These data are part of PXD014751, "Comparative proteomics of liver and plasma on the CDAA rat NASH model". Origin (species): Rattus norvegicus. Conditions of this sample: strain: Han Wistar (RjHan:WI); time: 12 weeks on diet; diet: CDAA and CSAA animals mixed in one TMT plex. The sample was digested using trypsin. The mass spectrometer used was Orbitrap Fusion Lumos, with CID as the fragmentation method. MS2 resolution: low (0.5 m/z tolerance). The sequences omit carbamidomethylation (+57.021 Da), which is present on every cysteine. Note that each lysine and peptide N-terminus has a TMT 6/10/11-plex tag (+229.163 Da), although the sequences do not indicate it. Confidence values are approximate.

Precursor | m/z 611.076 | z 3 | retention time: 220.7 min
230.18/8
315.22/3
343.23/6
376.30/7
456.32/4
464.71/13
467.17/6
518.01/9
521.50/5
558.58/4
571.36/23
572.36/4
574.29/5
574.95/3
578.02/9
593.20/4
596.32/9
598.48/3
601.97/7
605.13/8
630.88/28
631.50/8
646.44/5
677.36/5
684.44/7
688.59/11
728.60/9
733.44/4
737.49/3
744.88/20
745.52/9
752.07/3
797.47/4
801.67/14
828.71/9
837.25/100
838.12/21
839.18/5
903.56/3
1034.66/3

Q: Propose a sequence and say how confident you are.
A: ILDIITSLKK
How sure: 0.99

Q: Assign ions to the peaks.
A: 315.22: a1+; 343.23: b1+; 376.30: y1+; 456.32: b2+; 518.01: y5++; 571.36: b3+; 572.36: b3+ isotope; 574.29: y6++; 605.13: prec-H2O+++; 630.88: y7++; 684.44: b4+; 688.59: y8++; 728.60: b9++; 733.44: y2+; 744.88: y9++; 797.47: b5+; 828.71: y3-H2O+; 1034.66: y5+

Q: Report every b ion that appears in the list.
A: b1, b2, b3, b4, b5 and b9.